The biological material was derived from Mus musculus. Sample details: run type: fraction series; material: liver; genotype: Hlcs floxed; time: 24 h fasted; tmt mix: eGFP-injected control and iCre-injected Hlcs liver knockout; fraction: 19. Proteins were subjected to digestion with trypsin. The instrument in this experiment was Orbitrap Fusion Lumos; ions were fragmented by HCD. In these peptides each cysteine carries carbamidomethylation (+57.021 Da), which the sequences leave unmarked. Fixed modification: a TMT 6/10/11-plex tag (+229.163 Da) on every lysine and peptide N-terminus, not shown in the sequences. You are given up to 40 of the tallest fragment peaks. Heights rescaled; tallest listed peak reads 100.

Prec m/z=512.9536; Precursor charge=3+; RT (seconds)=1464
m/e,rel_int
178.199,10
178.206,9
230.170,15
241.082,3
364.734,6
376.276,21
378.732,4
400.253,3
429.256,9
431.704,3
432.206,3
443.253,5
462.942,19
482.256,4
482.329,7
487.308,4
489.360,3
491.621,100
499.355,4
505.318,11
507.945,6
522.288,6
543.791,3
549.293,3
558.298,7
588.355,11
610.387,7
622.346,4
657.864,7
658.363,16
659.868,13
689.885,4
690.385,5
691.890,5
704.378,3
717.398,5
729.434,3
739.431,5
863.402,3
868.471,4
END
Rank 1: RIQEEM(ox)EK (99%)
Mass error: +0.4 ppm | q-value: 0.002 | From protein: Unconventional myosin-VI (Myo6, Q64331) | Taxon: Mus musculus | Order not fixed by the main ion series: R1-I2, Q3-E4
Fragment matches: 230.170: tag ion, 376.276: y1, 378.732: b4++, 443.253: b5++, 482.329: b2-NH3, 487.308: y2-H2O, 491.621: p-CH4SO+++, 499.355: b2, 505.318: y2, 588.355: y3-CH4SO, 610.387: b3-NH3, 717.398: y4-CH4SO, 739.431: b4-NH3, 868.471: b5-NH3